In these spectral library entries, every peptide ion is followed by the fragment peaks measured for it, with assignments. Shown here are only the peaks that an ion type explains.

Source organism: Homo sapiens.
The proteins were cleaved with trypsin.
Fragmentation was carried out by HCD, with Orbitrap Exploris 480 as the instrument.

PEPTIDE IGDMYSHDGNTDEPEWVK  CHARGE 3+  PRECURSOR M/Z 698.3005
129.102/49 <y1-H2O>; 130.086/35 <y1-NH3>;
136.075/44 <Y immonium>; 143.118/35 <a2>;
147.112/44 <y1>; 159.091/100 <W immonium>;
171.111/42 <b2>; 172.069/11 <GN internal>;
225.096/16 <SH internal>; 227.102/30 <EP internal>;
246.181/38 <y2>; 286.139/54 <b3>;
304.096/12 <GDM internal>; 413.177/32 <PEW internal>;
432.256/38 <y3>; 512.247/14 <PEWV internal>;
658.359/80 <y5>; 769.390/24 <y6-H2O>;
787.396/22 <y6>; 1174.518/18 <y10>;
1289.554/34 <y11>; 1426.624/14 <y12>
Estimated confidence: 99%

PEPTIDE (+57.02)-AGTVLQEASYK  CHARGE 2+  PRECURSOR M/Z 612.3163
129.101/25 <y1-H2O>; 136.075/9 <Y immonium>;
147.112/18 <y1>; 158.092/32 <a2>;
186.087/73 <b2>; 269.124/39 <b3-H2O>;
287.134/21 <b3>; 310.177/14 <y2>;
368.192/33 <b4-H2O>; 371.193/11 <LQE internal>;
397.207/29 <y3>; 468.245/26 <y4>;
597.283/28 <y5>; 708.319/20 <y6-NH3>;
725.343/47 <y6>; 838.429/100 <y7>;
937.492/28 <y8>; 1038.547/25 <y9>;
1095.569/23 <y10>
Estimated confidence: 85%

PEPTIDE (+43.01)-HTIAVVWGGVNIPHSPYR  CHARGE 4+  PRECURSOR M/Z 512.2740
129.102/13 <GV-CO internal>; 136.075/8 <Y immonium>;
153.077/4 <a1>; 157.096/8 <GV internal>;
159.091/100 <W immonium>; 175.118/9 <y1>;
181.072/8 <b1>; 200.139/10 <NI-CO internal>;
214.118/14 <VN internal>; 228.134/3 <NI internal>;
235.119/8 <PH internal>; 264.108/5 <b2-H2O>;
271.139/8 <GVN internal>; 282.118/13 <b2>;
286.176/5 <TIA internal>; 301.128/5 <WGG internal>;
328.161/13 <GGVN internal>; 377.192/9 <b3-H2O>;
395.201/16 <b3>; 435.228/7 <y3>;
448.228/4 <b4-H2O>; 466.239/63 <b4>;
523.276/6 <b10-H2O²⁺>; 547.294/4 <b5-H2O>;
565.307/36 <b5>; 659.326/9 <y5>;
664.379/8 <b6>; 739.352/5 <y6-NH3>;
756.375/98 <y6>; 869.460/7 <y7>;
983.501/12 <y8>
Estimated confidence: 85%

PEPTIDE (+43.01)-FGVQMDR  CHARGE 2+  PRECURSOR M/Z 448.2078
120.080/100 <F immonium>; 129.101/10 <GV-CO internal>;
157.097/4 <GV internal>; 158.092/4 <y1-NH3>;
163.086/47 <a1>; 175.118/34 <y1>;
191.082/14 <b1>; 228.134/3 <VQ internal>;
247.074/3 <MD internal>; 248.102/15 <b2>;
273.118/4 <y2-NH3>; 285.155/4 <GVQ internal>;
290.144/4 <y2>; 319.175/3 <a3>;
347.170/2 <b3>; 421.186/19 <y3>;
531.231/6 <y4-H2O>; 532.220/13 <y4-NH3>;
549.241/40 <y4>; 648.314/14 <y5>;
688.303/5 <y6-NH3>; 705.333/57 <y6>
Estimated confidence: 90%

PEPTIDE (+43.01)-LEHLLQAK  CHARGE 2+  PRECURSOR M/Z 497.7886
129.102/100 <a1>; 130.086/29 <y1-NH3>;
147.112/41 <y1>; 157.097/35 <b1>;
200.104/4 <QA internal>; 200.138/7 <y2-H2O>;
201.123/5 <y2-NH3>; 218.149/34 <y2>;
223.155/6 <HL-CO internal>; 242.149/6 <LQ internal>;
249.097/10 <EH-H2O internal>; 251.149/13 <HL internal>;
267.108/12 <EH internal>; 328.196/9 <y3-H2O>;
329.182/11 <y3-NH3>; 346.209/13 <y3>;
362.181/9 <EHL-H2O internal>; 380.191/23 <EHL internal>;
395.199/4 <a3>; 423.197/27 <b3>;
459.291/38 <y4>; 492.290/8 <HLLQ internal>;
493.278/10 <EHLL internal>; 508.288/4 <a4>;
536.280/24 <b4>; 572.374/33 <y5>;
649.364/18 <b5>; 709.435/28 <y6>;
777.429/8 <b6>; 821.456/3 <y7-NH3>;
838.472/10 <y7>
Estimated confidence: 90%